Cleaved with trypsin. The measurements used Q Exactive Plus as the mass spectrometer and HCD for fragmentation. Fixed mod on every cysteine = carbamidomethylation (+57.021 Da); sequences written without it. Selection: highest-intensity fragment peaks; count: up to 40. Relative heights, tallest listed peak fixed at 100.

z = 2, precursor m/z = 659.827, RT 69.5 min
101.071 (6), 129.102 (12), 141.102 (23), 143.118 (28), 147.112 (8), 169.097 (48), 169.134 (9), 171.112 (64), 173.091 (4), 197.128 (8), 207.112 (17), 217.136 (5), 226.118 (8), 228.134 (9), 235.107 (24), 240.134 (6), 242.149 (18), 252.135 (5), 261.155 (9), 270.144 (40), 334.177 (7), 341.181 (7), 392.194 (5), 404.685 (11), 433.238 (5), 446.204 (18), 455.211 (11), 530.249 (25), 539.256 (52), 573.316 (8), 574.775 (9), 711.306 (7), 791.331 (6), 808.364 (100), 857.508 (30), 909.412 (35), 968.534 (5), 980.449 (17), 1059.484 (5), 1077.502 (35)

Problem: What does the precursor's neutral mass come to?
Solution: 1317.639 Da, where the mass equals 2 times (m/z − 1.00728).

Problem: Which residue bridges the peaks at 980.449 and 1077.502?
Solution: For a gap of 97.053, the match is proline (P), with residue mass 97.053.

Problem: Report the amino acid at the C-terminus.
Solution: Lysine (K).

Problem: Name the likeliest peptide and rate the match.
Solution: GLAPATPGDFMNK (99%)

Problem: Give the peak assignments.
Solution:
129.102: y(1)-H2O
141.102: int(AP-CO)
143.118: a(2)
147.112: y(1)
169.097: int(AP)
171.112: b(2)
173.091: int(AT)
240.134: int(APA)
242.149: b(3)
252.135: int(PAT-H2O)
261.155: y(2)
270.144: int(PAT)
341.181: int(APAT)
392.194: y(3)
404.685: y(7)^2
446.204: y(8)-H2O^2
455.211: y(8)^2
530.249: y(10)-H2O^2
574.775: y(11)^2
711.306: y(6)
791.331: y(7)-NH3
808.364: y(7)
909.412: y(8)
980.449: y(9)
1059.484: y(10)-H2O
1077.502: y(10)

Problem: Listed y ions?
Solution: y1, y2, y3, y6, y7, y8, y9, y10 and y11.